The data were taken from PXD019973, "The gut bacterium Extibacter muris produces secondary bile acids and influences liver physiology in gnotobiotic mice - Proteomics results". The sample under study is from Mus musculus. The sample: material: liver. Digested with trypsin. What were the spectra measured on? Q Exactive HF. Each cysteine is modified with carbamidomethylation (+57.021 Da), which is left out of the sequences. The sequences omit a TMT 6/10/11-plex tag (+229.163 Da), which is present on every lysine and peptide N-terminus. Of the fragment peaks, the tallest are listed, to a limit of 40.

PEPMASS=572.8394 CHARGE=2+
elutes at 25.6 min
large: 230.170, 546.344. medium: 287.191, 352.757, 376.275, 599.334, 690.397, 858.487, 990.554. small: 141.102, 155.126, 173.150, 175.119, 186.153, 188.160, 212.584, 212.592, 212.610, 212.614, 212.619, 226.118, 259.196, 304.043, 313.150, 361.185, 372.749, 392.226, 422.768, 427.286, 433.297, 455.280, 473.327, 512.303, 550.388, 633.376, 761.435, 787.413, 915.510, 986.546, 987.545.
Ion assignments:
y1: 376.28
y3: 633.38
y5: 761.44
y6: 858.49
b1: 287.19
b4: 512.30
a1: 259.20
int. PGA: 226.12
tag ion: 230.17
Top hit: GPGAQEK
Posterior probability: 0.75
Other contenders: GPAGQEK (confidence 0.20)
Measured neutral mass: 1143.664 Da